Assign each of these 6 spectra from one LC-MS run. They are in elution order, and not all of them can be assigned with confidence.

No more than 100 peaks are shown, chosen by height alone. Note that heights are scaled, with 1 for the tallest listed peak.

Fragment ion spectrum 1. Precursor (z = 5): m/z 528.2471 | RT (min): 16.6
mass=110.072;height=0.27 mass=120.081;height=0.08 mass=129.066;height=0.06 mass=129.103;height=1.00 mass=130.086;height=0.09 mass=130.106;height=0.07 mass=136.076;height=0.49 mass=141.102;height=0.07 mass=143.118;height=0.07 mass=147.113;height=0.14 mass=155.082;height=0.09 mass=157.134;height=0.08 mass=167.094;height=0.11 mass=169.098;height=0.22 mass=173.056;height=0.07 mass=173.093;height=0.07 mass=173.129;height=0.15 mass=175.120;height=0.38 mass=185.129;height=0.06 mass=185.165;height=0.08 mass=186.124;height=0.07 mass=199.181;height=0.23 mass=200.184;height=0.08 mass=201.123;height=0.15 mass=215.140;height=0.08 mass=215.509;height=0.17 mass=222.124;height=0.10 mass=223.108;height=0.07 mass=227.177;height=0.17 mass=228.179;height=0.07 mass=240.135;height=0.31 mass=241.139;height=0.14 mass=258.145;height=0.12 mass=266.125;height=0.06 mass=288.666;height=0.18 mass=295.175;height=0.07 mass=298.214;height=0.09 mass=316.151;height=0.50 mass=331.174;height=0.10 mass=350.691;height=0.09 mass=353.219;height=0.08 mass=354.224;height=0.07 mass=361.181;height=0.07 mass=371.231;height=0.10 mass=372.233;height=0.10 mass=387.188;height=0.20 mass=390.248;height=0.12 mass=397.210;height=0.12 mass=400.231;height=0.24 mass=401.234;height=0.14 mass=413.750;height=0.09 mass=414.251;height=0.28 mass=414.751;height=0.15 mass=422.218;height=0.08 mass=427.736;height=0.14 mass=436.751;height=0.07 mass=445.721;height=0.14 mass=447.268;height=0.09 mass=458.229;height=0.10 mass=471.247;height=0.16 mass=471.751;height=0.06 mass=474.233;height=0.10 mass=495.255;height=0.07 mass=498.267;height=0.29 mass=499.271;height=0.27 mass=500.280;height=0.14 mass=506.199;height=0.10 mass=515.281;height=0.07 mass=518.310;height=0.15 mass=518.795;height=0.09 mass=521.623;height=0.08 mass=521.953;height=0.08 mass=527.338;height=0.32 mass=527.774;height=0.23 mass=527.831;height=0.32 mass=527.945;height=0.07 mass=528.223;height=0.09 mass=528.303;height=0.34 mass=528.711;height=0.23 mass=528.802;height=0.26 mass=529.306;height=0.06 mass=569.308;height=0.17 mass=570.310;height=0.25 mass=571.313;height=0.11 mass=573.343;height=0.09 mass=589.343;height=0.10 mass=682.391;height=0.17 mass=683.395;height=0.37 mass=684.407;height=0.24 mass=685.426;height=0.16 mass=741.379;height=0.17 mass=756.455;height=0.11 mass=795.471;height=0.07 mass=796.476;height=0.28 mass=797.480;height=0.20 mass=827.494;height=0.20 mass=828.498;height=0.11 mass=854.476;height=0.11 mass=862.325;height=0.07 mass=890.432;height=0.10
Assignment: HQGVMVGM(+57.02)GQKDC(+57.02)YVGDEAQSKR (prob. 0.10) / HQGVM(+57.02)VGMGQKDC(+57.02)YVGDEAQSKR (prob. 0.10) / HQGVMVGMGQK(+57.02)DC(+57.02)YVGDEAQSKR (prob. 0.05)
The fragments leave the site open.
Fragment ions, taking the likeliest candidate: 175.12 y1, 390.25 y3, 518.31 y4, 589.34 y5, 295.18 y5^2, 240.14 y6^3, 890.43 y8, 445.72 y8^2, 495.26 y9^2, 266.13 b2, 422.22 b4, 372.23 y3-H2O, 350.69 y6-H2O^2, 110.07 immonium H, 136.08 immonium Y

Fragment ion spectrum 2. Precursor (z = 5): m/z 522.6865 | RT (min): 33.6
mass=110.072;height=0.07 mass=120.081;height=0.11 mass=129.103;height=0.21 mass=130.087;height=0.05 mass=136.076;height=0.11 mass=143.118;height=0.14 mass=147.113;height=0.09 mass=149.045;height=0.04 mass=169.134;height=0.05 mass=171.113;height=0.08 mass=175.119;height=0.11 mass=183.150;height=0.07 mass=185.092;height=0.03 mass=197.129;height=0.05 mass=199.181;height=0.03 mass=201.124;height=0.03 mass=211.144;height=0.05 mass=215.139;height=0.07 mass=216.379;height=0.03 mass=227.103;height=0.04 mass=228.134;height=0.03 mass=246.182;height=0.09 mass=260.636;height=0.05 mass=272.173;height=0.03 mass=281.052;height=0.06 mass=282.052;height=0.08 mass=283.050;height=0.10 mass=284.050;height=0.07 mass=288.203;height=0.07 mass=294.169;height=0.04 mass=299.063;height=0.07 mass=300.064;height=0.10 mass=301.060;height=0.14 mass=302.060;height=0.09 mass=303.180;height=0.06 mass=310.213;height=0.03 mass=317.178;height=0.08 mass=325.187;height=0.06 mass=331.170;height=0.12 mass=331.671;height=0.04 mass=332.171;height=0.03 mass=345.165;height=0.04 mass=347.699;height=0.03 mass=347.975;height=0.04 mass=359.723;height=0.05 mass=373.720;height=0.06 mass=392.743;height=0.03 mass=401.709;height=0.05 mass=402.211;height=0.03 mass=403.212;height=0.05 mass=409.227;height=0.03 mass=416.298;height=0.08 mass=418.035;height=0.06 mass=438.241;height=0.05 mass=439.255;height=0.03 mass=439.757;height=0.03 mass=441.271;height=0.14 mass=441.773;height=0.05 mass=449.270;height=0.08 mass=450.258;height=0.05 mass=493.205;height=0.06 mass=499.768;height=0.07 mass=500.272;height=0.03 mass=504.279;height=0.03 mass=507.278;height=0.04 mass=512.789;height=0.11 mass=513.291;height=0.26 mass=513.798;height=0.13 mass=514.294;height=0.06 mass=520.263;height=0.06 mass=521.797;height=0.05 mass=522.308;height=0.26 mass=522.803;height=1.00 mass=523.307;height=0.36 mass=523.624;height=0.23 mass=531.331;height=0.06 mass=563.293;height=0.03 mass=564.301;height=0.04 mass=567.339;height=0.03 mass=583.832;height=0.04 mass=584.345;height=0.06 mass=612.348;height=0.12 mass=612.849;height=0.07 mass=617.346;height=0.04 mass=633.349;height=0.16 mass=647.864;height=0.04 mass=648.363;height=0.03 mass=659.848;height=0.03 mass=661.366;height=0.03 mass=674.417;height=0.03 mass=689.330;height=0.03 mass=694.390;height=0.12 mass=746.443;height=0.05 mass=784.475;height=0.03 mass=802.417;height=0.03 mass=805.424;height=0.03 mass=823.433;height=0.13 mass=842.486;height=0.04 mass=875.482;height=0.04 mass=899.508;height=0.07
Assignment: VAPEEHPVLLTEAPLNPK(+57.02)ANREK (prob. 0.30) / VAPEEHPVLLTEAPLNPKANRE(+57.02)K (prob. 0.05)
The fragments leave the site open.
Fragment ions, taking the likeliest candidate: 147.11 y1, 899.51 y7, 450.26 y7^2, 507.28 y8^2, 612.35 y10^2, 647.86 y11^2, 171.11 b2, 129.10 y1-H2O, 130.09 y1-NH3, 143.12 a2, 110.07 immonium H, 612.85 y10^2 M+1, 648.36 y11^2 M+1

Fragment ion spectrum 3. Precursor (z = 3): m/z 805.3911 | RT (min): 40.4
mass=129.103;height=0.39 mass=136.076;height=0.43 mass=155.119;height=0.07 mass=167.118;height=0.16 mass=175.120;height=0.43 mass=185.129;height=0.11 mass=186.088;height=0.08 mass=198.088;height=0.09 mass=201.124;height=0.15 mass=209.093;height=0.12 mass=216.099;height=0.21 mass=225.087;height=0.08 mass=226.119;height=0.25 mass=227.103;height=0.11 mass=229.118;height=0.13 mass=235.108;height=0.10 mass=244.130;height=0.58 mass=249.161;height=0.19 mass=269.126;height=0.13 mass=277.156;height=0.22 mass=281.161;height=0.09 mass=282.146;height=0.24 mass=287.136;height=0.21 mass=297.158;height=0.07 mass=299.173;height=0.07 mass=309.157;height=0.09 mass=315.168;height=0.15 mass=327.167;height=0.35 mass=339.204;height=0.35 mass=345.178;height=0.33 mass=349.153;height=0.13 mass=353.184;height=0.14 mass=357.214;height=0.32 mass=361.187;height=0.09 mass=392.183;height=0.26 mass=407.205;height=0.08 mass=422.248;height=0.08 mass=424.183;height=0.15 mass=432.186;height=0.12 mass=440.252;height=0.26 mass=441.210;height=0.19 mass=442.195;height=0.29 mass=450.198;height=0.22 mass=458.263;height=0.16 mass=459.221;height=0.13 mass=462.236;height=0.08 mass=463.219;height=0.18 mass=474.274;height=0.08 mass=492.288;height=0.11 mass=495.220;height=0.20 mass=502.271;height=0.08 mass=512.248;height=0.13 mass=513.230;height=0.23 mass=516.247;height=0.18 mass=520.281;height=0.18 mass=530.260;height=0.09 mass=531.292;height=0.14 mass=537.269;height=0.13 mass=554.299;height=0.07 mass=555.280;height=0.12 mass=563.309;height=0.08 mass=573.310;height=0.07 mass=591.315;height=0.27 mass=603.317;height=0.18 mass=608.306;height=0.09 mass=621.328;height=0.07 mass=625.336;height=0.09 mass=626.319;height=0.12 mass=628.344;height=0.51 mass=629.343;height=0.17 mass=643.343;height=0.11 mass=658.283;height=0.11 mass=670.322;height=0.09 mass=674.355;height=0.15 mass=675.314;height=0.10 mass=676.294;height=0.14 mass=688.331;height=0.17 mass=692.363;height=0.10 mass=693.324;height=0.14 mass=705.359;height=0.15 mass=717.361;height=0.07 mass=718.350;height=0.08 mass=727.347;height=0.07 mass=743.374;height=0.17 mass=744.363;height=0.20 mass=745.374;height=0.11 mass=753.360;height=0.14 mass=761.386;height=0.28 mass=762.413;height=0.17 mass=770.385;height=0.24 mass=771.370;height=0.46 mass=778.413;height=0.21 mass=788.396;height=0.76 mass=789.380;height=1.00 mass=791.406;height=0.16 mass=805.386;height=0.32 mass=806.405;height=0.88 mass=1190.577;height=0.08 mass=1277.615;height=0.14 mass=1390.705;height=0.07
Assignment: KDLYTNTVLSGGTTMYPGMAHR isolated at M+1 (prob. 0.65)
Fragment ions: 175.12 y1, 789.38 y15^2, 244.13 b2, 357.21 b3, 520.28 b4, 621.33 b5, 625.34 b12^2, 226.12 b2-H2O, 227.10 b2-NH3, 339.20 b3-H2O, 502.27 b4-H2O, 603.32 b5-H2O, 717.36 b6-H2O, 718.35 b6-NH3, 198.09 internal GGT-H2O, 216.10 internal GGT, 297.16 internal NTV-H2O, 315.17 internal NTV, 392.18 internal DLY, 136.08 immonium Y

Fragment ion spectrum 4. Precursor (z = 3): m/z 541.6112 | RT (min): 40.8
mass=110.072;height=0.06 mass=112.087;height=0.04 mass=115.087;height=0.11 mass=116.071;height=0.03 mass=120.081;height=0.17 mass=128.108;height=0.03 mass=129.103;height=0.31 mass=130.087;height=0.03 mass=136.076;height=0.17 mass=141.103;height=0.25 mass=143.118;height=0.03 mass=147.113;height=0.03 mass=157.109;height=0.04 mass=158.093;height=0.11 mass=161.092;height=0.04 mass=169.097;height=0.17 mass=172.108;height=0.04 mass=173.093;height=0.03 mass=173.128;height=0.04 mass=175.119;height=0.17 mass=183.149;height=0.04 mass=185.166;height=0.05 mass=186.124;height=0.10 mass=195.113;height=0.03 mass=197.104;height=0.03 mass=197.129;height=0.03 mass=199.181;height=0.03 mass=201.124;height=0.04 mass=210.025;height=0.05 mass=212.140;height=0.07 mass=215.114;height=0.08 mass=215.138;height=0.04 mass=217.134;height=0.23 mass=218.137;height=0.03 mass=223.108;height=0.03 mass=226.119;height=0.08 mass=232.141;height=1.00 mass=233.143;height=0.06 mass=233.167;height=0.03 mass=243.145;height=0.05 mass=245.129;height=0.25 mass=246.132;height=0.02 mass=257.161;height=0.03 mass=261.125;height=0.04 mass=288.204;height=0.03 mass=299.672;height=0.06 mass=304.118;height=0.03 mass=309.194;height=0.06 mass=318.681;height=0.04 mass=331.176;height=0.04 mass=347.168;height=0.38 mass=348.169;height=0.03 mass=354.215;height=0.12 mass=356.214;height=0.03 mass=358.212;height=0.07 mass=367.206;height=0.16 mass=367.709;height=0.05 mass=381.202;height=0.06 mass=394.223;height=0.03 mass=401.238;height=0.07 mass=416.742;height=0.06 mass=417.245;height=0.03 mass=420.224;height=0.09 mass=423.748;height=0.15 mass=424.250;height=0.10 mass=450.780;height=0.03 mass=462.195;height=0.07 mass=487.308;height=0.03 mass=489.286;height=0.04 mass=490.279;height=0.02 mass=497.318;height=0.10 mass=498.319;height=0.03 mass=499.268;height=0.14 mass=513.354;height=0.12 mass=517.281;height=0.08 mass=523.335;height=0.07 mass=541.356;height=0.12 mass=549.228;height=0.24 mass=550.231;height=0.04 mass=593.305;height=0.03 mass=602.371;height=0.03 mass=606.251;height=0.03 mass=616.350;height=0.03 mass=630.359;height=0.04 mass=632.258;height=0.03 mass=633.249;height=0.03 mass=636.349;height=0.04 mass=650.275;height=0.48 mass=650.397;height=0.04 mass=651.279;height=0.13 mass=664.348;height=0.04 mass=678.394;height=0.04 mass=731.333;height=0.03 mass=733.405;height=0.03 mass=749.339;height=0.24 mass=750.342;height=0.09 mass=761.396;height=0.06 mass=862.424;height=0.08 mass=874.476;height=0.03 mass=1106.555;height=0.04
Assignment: PAGKYPFIVTSDDGR (prob. 0.99)
Fragment ions: 175.12 y1, 232.14 y2, 347.17 y3, 462.20 y4, 549.23 y5, 650.28 y6, 749.34 y7, 862.42 y8, 1106.56 y10, 169.10 b2, 226.12 b3, 354.22 b4, 517.28 b5, 761.40 b7, 381.20 b7^2, 874.48 b8, 157.11 y1-H2O, 158.09 y1-NH3, 215.11 y2-NH3, 632.26 y6-H2O, 633.25 y6-NH3, 731.33 y7-H2O, 499.27 b5-H2O, 141.10 a2, 489.29 a5, 733.41 a7, 173.13 internal VT-CO, 186.12 internal GK, 201.12 internal VT, 217.13 internal PF-CO, 245.13 internal PF, 257.16 internal AGK, 261.13 internal YP, 358.21 internal PFI, 401.24 internal IVTS, 420.22 internal AGKY, 112.09 immonium R-NH3, 120.08 immonium F, 136.08 immonium Y, 218.14 internal PF-CO M+1, 233.14 y2 M+1, 246.13 internal PF M+1, 348.17 y3 M+1, 550.23 y5 M+1, 651.28 y6 M+1, 750.34 y7 M+1

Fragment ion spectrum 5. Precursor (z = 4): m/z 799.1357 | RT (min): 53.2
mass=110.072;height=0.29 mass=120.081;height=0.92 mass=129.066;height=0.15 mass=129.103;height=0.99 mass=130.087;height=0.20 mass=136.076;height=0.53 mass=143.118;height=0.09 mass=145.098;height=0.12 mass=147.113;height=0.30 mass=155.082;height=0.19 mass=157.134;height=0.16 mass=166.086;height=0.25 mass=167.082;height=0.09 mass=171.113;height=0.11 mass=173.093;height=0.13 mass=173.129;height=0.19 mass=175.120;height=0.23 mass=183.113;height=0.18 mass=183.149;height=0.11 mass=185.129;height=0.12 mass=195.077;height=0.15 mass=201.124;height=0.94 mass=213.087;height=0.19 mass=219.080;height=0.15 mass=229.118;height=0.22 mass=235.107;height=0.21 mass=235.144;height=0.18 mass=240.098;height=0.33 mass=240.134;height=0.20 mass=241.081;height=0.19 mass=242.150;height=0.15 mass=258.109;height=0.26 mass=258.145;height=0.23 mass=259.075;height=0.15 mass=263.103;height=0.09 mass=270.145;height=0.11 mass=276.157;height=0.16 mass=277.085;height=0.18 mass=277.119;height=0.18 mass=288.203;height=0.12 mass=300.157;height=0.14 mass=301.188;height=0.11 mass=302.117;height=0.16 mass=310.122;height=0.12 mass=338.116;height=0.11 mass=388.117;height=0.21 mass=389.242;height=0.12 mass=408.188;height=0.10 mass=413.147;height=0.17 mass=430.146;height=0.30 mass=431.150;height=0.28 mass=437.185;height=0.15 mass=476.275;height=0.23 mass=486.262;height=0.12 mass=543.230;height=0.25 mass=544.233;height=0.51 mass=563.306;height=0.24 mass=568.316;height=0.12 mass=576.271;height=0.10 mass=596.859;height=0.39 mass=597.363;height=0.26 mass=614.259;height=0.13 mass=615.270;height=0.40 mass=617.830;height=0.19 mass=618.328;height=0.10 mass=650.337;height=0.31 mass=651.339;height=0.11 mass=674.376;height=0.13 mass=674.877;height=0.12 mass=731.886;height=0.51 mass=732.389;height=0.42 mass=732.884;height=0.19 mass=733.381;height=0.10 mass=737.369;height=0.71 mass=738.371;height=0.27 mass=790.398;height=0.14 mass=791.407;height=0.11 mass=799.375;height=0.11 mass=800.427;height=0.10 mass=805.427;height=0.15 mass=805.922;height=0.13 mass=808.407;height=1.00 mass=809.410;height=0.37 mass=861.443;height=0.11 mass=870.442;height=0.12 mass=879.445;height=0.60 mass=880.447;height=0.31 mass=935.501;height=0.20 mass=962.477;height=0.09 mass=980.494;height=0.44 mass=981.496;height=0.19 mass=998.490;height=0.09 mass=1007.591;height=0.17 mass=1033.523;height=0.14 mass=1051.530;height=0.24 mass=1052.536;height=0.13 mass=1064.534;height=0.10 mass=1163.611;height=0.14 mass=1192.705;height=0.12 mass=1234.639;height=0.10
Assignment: DIKEKLC(+71.04)YVALDFEQEM(+15.99)ATAASSSSLEK (prob. 0.70)
Fragment ions: 147.11 y1, 276.16 y2, 389.24 y3, 476.28 y4, 563.31 y5, 650.34 y6, 737.37 y7, 808.41 y8, 879.45 y9, 980.49 y10, 1051.53 y11, 229.12 b2, 486.26 b4, 1064.53 b8, 1163.61 b9, 1234.64 b10, 617.83 b10^2, 674.38 b11^2, 731.89 b12^2, 805.43 b13^2, 998.49 b16^2, 129.10 y1-H2O, 130.09 y1-NH3, 258.15 y2-H2O, 790.40 y8-H2O, 861.44 y9-H2O, 962.48 y10-H2O, 1033.52 y11-H2O, 201.12 a2, 143.12 internal VA-CO, 145.10 internal AT-CO, 155.08 internal AT-H2O, 157.13 internal AL-CO, 171.11 internal VA, 173.09 internal AT, 185.13 internal AL, 219.08 internal M(+15.99)A, 235.11 internal DF-CO, 240.10 internal EQ-H2O, 258.11 internal EQ, 259.08 internal EM(+15.99)-H2O, 263.10 internal DF, 277.09 internal EM(+15.99), 277.12 internal FE, 300.16 internal ALD, 310.12 internal C(+71.04)Y-CO, 338.12 internal C(+71.04)Y, 437.19 internal C(+71.04)YV, 120.08 immonium F, 136.08 immonium Y, 618.33 b10^2 M+1, 651.34 y6 M+1, 674.88 b11^2 M+1, 732.39 b12^2 M+1, 732.88 b12^2 M+2, 733.38 b12^2 M+3, 738.37 y7 M+1, 791.41 y8-H2O M+1, 805.92 b13^2 M+1, 809.41 y8 M+1, 880.45 y9 M+1, 981.50 y10 M+1, 1052.54 y11 M+1

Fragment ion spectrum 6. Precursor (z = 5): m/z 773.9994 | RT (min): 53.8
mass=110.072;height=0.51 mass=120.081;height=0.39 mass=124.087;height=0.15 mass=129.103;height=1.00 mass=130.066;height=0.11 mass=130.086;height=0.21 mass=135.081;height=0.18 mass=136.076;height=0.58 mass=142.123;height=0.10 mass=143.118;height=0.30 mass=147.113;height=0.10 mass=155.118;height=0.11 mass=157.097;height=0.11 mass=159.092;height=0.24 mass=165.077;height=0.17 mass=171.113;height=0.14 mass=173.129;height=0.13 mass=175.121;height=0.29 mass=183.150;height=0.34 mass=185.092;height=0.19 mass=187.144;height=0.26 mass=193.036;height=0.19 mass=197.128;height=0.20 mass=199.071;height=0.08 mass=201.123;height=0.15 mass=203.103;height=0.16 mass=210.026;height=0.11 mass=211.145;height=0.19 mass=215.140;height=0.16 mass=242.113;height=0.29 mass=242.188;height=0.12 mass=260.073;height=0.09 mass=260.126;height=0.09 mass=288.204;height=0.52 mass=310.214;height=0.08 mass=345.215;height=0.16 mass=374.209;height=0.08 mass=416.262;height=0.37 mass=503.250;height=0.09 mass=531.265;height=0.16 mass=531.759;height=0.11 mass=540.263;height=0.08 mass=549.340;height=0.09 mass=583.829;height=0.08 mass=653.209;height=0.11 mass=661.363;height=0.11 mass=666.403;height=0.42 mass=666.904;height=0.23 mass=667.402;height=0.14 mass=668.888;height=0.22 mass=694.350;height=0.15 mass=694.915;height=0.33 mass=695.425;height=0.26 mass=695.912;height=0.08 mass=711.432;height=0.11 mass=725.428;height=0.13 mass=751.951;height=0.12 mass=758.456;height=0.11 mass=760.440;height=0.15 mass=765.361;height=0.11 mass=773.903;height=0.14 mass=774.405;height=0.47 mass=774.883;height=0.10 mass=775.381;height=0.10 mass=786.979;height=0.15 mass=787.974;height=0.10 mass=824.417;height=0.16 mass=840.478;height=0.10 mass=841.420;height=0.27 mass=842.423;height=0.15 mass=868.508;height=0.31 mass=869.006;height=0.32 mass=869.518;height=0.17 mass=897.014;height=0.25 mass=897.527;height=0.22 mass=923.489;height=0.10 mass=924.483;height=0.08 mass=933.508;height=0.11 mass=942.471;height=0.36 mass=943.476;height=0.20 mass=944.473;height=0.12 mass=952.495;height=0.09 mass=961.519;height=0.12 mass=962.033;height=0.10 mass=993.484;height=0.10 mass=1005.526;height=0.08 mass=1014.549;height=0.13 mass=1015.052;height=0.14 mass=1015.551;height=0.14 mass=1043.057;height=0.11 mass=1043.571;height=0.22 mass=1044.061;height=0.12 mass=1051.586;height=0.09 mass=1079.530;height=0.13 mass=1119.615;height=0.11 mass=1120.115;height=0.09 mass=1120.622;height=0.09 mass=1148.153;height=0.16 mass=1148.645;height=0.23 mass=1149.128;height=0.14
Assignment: TTGIVMDSGDGVTH(+57.02)TVPIYEGYALPHAILRLDLAGR (prob. 0.10) / TTGIVM(+57.02)DSGDGVTHTVPIYEGYALPHAILRLDLAGR (prob. 0.10) / TTGIVMDSGDGVTHTVPIYE(+57.02)GYALPHAILRLDLAGR (prob. 0.05)
The fragments leave the site open.
Fragment ions, taking the likeliest candidate: 175.12 y1, 416.26 y4, 549.34 y10^2, 666.40 y12^2, 758.46 y14^2, 868.51 y16^2, 1014.55 y18^2, 1119.62 y20^2, 203.10 b2, 260.13 b3, 765.36 b15^2, 185.09 b2-H2O, 242.11 b3-H2O, 310.21 internal VPI, 374.21 internal PIY, 503.25 internal PIYE, 110.07 immonium H, 136.08 immonium Y, 666.90 y12^2 M+1, 667.40 y12^2 M+2, 869.01 y16^2 M+1, 1015.05 y18^2 M+1, 1015.55 y18^2 M+2, 1120.12 y20^2 M+1, 1120.62 y20^2 M+2

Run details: The sample under study is from Homo sapiens. Experimental condition: material: nucleus pulposus cells; extract: co-immunoprecipitate, SDS-PAGE in-gel digest. Protease for the digest: trypsin. MS instrument: Q Exactive | fragmentation: HCD.